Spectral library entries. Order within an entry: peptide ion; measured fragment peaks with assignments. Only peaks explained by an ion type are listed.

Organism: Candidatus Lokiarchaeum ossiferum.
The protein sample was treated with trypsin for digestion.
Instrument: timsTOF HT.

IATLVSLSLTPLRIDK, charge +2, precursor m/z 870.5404
262.135: 21 y2
286.174: 47 b3
381.250: 25 b4-H2O
399.261: 36 b4
480.323: 27 b5-H2O
498.333: 16 b5
621.874: 18 y11²⁺
671.411: 23 y12²⁺
680.432: 28 b7-H2O
741.464: 100 y6
813.982: 21 y15²⁺
842.511: 48 y7
861.522: 24 parent-H2O²⁺
880.564: 26 b9-H2O
955.596: 45 y8
999.615: 16 b10
1042.634: 46 y9
1155.712: 48 y10
1242.736: 18 y11
Confidence in the match: confident

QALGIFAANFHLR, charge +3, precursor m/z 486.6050
296.159: 28 b3-NH3
379.207: 27 y6²⁺
414.730: 22 y7²⁺
425.262: 33 y3
572.331: 12 y4
686.375: 97 y5
740.382: 23 y6-NH3
754.424: 16 b8-H2O
757.411: 100 y6
811.423: 11 y7-NH3
828.453: 62 y7
958.492: 11 y8-NH3
975.518: 34 y8
Confidence in the match: confident